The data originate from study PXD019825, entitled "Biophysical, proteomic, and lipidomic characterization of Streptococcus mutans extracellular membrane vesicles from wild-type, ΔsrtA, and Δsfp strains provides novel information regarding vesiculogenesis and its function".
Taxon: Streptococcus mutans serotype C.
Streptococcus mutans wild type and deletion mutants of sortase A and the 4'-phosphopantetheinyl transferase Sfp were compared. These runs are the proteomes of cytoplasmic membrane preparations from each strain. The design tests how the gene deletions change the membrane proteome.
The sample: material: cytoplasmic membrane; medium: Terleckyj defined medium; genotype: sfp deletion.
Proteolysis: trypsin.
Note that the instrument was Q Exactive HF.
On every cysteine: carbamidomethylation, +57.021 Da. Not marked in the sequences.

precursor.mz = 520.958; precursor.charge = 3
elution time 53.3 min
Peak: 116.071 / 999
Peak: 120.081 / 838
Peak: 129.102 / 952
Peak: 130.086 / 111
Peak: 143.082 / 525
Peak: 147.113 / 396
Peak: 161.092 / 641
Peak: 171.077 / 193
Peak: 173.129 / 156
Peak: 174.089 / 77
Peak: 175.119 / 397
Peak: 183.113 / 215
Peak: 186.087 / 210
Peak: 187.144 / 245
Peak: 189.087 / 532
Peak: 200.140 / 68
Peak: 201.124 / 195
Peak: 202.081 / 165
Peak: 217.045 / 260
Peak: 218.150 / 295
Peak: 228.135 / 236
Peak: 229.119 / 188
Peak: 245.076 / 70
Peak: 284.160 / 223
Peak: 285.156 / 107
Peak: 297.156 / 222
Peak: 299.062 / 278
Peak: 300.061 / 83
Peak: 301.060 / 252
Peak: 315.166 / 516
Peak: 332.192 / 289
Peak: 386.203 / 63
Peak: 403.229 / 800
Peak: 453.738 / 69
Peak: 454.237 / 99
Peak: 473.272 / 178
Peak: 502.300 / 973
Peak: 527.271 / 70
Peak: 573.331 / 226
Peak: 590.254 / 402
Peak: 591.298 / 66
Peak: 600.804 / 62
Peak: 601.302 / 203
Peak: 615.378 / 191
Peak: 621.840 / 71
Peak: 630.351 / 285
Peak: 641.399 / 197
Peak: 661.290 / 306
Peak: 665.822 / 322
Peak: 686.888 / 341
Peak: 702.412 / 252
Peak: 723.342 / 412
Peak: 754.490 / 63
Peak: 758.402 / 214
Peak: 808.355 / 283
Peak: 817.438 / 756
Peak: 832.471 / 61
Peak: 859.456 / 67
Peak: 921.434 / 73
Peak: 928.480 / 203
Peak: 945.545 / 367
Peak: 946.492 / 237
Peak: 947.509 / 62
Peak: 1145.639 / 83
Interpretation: STLNSLKDSIVANAK (0.99)
Modifications: none; Elemental formula: C66H117N19O24; Share of listed intensity explained: 57%; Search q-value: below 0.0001; Order not fixed by the main ion series: S1-T2, S5-L6
Assignments: 147.113 [y1]; 218.150 [y2]; 332.192 [y3]; 403.229 [y4]; 502.300 [y5]; 615.378 [y6]; 702.412 [y7]; 817.438 [y8]; 945.545 [y9]; 473.272 [y9 2+]; 1145.639 [y11]; 573.331 [y11 2+]; 630.351 [y12 2+]; 686.888 [y13 2+]; 189.087 [b2]; 859.456 [b8]; 946.492 [b9]; 129.102 [y1-H2O]; 130.086 [y1-NH3]; 200.140 [y2-H2O]; 201.124 [y2-NH3]; 315.166 [y3-NH3]; 386.203 [y4-NH3]; 621.840 [y12-NH3 2+]; 171.077 [b2-H2O]; 284.160 [b3-H2O]; 928.480 [b9-H2O]; 161.092 [a2]; 174.089 [int NS-CO]; 186.087 [int AN]; 202.081 [int NS]; 228.135 [int LN]; 285.156 [int VAN]